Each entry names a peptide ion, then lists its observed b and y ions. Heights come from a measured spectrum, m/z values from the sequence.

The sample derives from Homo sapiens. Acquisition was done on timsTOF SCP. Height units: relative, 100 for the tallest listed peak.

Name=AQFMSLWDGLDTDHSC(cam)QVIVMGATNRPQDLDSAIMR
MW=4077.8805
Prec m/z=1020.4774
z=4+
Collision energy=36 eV
|m/z|Height|Annotation|
|:---|:---|:---|
|347.171|74|b3|
|478.212|49|b4|
|565.244|76|b5|
|577.313|53|y5|
|651.335|76|y11^2+|
|678.328|40|b6|
|805.424|12|y7|
|822.910|56|y15^2+|
|864.407|39|b7|
|888.430|59|y16^2+|
|932.885|61|b16^2+|
|979.434|44|b8|
|994.506|91|y18^2+|
|1282.074|100|b23^2+|

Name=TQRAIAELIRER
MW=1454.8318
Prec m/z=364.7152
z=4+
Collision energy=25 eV
|m/z|Height|Annotation|
|:---|:---|:---|
|304.162|61|y2|
|343.719|59|y5^2+|
|386.215|10|b3|
|408.240|96|y6^2+|
|442.253|87|b8^2+|
|443.759|100|y7^2+|
|500.301|32|y8^2+|
|535.819|58|y9^2+|
|686.431|60|y5|

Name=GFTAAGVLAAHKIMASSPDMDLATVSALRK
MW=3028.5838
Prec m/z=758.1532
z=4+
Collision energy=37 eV
|m/z|Height|Annotation|
|:---|:---|:---|
|205.097|77|b2|
|303.214|47|y2|
|377.182|91|b4|
|448.219|21|b5|
|479.806|76|y9^2+|
|487.335|100|y4|
|505.241|33|b6|
|574.367|56|y5|
|604.309|46|b7|
|673.436|42|y6|
|708.879|48|y13^2+|
|720.395|79|b15^2+|
|774.483|42|y7|
|845.520|10|y8|
|913.467|54|b19^2+|
|953.492|51|y18^2+|
|958.604|29|y9|
|996.526|19|b11|
|1204.672|19|y11|

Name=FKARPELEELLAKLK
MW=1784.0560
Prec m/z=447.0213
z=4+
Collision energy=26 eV
|m/z|Height|Annotation|
|:---|:---|:---|
|260.197|49|y2|
|286.710|49|y5^2+|
|347.208|61|b3|
|388.292|76|y3|
|421.748|46|b7^2+|
|459.329|100|y4|
|486.269|59|b8^2+|
|503.309|6|b4|
|550.790|62|b9^2+|
|572.413|50|y5|
|607.332|6|b10^2+|
|685.497|35|y6|
|719.935|46|y12^2+|
|729.404|56|b6|
|814.540|18|y7|
|971.531|19|b8|
|1100.573|32|b9|

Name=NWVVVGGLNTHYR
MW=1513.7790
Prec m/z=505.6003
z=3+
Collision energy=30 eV
|m/z|Height|Annotation|
|:---|:---|:---|
|301.130|98|b2|
|338.182|61|y2|
|400.198|100|b3|
|430.722|82|y7^2+|
|459.233|46|y8^2+|
|475.241|39|y3|
|558.301|39|y10^2+|
|576.289|44|y4|
|690.332|34|y5|
|860.437|22|y7|
|917.459|66|y8|
|1016.527|23|y9|

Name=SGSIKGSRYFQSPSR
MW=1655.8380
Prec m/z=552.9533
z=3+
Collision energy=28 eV
|m/z|Height|Annotation|
|:---|:---|:---|
|232.093|73|b3|
|359.204|48|y3|
|387.217|61|b8^2+|
|446.236|76|y4|
|473.272|29|b5|
|530.293|22|b6|
|564.283|49|y9^2+|
|574.294|56|y5|
|592.794|76|y10^2+|
|606.312|63|b11^2+|
|649.828|64|b12^2+|
|656.841|100|y11^2+|
|698.354|21|b13^2+|
|713.383|51|y12^2+|
|756.900|51|y13^2+|
|785.410|40|y14^2+|
|884.426|30|y7|